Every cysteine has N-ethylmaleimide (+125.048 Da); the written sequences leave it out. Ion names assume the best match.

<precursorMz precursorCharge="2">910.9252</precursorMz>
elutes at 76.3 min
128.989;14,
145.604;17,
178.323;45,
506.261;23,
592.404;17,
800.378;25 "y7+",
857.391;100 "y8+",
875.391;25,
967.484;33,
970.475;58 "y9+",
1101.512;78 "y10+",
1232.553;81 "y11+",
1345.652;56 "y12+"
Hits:
  APGSYLMMLGGGYYGQR, 90%
Chemical formula: C81H121N21O23S2; Theoretical neutral mass: 1819.8386 Da; Precursor mass error: -1.5 ppm; Matched intensity: 70%; Cleavages seen: 6 of 16; Order not fixed by the main ion series: A1-Y5, G11-R17

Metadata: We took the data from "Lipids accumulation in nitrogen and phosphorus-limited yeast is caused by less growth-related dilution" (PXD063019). Species in the dataset: Yarrowia lipolytica and Rhodotorula toruloides. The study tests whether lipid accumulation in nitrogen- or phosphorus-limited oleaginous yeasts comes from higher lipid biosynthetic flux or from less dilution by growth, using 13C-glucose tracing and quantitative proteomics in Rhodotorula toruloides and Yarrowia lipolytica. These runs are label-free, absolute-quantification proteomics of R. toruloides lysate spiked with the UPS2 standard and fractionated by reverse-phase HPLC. Experimental condition: strain: IFO0880; material: cells; method: label-free data-dependent acquisition, Orbitrap Fusion Lumos. Protein cleavage by trypsin. Method used for fragmentation: HCD.